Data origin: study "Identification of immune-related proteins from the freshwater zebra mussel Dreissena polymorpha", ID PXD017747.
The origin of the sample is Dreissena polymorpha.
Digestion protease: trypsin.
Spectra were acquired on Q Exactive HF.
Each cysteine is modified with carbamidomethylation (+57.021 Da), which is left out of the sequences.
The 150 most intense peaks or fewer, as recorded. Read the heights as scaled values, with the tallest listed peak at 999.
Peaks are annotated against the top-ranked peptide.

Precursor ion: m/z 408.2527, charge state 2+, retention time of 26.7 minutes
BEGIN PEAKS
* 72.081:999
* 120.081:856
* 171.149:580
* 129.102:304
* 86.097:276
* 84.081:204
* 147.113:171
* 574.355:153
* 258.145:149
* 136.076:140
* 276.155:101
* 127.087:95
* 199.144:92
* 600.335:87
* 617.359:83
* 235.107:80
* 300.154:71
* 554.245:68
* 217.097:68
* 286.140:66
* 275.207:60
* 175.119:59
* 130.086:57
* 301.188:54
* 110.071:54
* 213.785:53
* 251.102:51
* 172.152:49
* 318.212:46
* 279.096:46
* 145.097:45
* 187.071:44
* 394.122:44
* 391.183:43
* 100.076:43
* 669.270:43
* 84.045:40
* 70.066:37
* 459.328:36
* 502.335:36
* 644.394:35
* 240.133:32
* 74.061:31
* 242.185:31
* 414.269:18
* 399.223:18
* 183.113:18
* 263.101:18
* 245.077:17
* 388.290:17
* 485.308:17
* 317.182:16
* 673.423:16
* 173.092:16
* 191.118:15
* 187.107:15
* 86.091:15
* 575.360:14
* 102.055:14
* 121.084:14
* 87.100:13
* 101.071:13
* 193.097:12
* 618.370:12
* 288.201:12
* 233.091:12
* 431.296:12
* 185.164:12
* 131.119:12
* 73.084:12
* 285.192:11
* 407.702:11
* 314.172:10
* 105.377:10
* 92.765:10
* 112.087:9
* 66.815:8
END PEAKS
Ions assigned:
147.113 y1 +K
318.212 y2 +K[Carbamyl]
431.296 y3 +L
502.335 y4 +A
617.359 y5 +D
199.144 b2 +VV
314.172 b3 +D
129.102 y1-H2O
130.086 y1-NH3
301.188 y2-NH3
414.269 y3-NH3
485.308 y4-NH3
600.335 y5-NH3
171.149 a2
187.071 int DA
285.192 int LK[Carbamyl]
286.140 int VDA
300.154 int DAL
399.223 int VDAL
72.081 imm V
84.081 imm K-NH3
86.097 imm L/I
73.084 imm V 13C
87.100 imm L/I 13C
172.152 a2 13C
ID: VVDALK[Carbamyl]K
Assignment confidence: moderate